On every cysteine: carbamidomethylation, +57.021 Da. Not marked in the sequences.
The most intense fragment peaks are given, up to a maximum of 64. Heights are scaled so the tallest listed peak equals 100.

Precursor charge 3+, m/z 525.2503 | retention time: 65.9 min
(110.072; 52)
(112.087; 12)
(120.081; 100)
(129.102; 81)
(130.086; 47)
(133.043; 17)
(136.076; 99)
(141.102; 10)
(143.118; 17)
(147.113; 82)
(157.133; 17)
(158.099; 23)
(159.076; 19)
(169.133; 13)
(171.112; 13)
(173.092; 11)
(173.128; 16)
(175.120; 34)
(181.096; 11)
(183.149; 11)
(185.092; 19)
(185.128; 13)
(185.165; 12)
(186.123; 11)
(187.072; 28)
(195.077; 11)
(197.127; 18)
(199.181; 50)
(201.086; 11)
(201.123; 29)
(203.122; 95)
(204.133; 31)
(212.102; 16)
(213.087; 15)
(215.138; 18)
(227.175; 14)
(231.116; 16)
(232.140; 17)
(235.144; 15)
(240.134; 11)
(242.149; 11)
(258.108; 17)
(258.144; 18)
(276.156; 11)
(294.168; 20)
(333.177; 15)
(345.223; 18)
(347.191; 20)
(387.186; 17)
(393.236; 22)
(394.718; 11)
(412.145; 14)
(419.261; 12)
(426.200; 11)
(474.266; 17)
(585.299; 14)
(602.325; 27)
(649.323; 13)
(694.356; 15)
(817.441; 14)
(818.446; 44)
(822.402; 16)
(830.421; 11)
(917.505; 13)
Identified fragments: 175.12 y1; 232.14 y2; 345.22 y3; 474.27 y4; 602.33 y5; 649.32 b5; 585.30 y5-NH3; 112.09 Imm-R-NH3; 133.04 Imm-C(cam); 136.08 Imm-Y
Match: KYEVEYCQELGR, 98%
Modifications: only the fixed ones
Formula: C68H104N18O23S
Mass error: +3.1 ppm
Matched intensity: 17%
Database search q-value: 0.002
Protein: Spectrin beta chain (sma-1, G5EFW3)
Protein positions: 1292-1303
Organism: Caenorhabditis elegans
Neutral mass: 1572.729 Da

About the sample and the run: The study's record names Caenorhabditis elegans and Homo sapiens. Digestion was done with trypsin. Acquired on Q Exactive HF with HCD.